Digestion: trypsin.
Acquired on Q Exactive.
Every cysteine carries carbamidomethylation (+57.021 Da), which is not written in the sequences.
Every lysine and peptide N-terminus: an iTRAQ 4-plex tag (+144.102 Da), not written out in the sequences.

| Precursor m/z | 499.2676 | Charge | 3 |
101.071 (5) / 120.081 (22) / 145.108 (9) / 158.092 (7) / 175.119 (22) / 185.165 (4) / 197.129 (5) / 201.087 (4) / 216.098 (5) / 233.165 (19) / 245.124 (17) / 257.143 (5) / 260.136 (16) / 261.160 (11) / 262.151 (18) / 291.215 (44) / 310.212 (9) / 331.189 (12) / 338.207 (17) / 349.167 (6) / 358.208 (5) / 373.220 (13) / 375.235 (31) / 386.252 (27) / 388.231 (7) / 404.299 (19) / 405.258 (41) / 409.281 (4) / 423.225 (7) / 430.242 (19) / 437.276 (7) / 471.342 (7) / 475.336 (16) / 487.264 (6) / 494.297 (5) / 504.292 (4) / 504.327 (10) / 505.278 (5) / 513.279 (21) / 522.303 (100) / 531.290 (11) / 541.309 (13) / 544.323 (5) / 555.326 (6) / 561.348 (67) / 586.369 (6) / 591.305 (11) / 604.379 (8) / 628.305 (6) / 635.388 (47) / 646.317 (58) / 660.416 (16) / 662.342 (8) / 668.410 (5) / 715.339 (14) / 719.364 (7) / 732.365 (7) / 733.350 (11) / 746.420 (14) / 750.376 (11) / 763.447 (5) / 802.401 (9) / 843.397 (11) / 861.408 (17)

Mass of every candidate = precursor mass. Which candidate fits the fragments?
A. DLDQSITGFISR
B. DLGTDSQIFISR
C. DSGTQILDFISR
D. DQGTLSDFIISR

B

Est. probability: 99%
Annotation: y1+ +R 175.119; y2+ +S 262.151; y3+ +I 375.235; y4+ +F 522.303; y5+ +I 635.388; y6+ +Q 763.447; b1+ +D 260.136; b2+ +L 373.220; b3+ +G 430.242; b4+ +T 531.290; b5+ +D 646.317; b6+ +S 733.350; b7+ +Q 861.408; y1-NH3+ 158.092; y2-NH3+ 245.124; y3-NH3+ 358.208; y4-H2O+ 504.292; y4-NH3+ 505.278; y6-NH3+ 746.420; b4-H2O+ 513.279; b5-H2O+ 628.305; b6-H2O+ 715.339; b7-H2O+ 843.397; int(SQ) 216.098; int(IF-CO) 233.165; int(IF) 261.160; imm. Q 101.071; imm. F 120.081; cleaved tag 145.108